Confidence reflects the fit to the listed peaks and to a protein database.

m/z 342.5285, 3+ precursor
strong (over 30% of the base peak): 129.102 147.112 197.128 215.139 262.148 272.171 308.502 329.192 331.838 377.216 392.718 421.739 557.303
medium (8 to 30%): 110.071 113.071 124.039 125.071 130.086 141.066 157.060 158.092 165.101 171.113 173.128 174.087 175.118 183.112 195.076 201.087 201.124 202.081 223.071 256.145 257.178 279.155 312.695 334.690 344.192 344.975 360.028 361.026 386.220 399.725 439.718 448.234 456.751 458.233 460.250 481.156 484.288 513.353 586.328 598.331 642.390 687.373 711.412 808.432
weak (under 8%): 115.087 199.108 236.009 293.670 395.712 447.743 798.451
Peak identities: 147.112 -> y1; 484.288 -> y4; 598.331 -> y5; 711.412 -> y6; 798.451 -> y7; 399.725 -> y7^2+; 456.751 -> y8^2+; 129.102 -> y1-H2O; 130.086 -> y1-NH3; 447.743 -> y8-H2O^2+; 448.234 -> y8-NH3^2+; 110.071 -> immonium H
Proposed sequence: INSLNHSIK
Chance of being right: 0.90
Molecular formula: C44H76N14O14 | Precursor mass error: -2.8 ppm | Matched intensity: 22% | Measured neutral mass: 1024.564 Da | Order taken from the database: H6-I8

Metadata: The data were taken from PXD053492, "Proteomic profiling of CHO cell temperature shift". Sampled organism(s): Cricetulus griseus. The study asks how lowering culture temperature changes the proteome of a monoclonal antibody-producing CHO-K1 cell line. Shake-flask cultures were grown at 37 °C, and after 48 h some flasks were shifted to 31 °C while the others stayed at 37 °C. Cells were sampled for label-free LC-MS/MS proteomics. Sample conditions: strain: CHO-K1 (monoclonal antibody producing); material: cells; medium: SFM-II; treatment: temperature shift to 31 °C. Protease used: trypsin. Spectra from Orbitrap Eclipse, fragmentation method HCD.